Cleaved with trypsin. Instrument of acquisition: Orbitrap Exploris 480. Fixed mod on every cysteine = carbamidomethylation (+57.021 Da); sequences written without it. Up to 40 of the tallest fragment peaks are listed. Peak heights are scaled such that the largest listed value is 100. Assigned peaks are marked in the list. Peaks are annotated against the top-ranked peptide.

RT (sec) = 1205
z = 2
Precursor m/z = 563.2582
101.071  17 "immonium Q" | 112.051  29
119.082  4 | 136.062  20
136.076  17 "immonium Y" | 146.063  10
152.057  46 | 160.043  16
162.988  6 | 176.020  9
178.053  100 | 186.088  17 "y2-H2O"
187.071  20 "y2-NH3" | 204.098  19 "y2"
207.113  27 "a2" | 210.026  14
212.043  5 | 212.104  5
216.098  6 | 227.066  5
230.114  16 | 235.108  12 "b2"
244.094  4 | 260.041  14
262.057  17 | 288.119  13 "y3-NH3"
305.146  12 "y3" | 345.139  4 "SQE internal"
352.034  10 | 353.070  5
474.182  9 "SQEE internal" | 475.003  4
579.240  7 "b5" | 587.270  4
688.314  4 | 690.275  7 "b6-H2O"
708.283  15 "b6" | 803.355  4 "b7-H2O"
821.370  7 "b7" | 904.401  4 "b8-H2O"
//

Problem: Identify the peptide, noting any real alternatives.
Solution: AYSQEEITQG, probability 99%

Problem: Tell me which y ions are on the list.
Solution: y2 and y3.

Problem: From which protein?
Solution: Retinoic acid-induced protein 3 (GPRC5A, Q8NFJ5), residues 299 to 308.

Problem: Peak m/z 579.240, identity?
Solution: m/z 579.240 = b5; the first 5 residues (AYSQE), charge 1+.

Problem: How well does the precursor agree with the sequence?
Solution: We calculate m/z 563.2566, so the error is +2.9 ppm.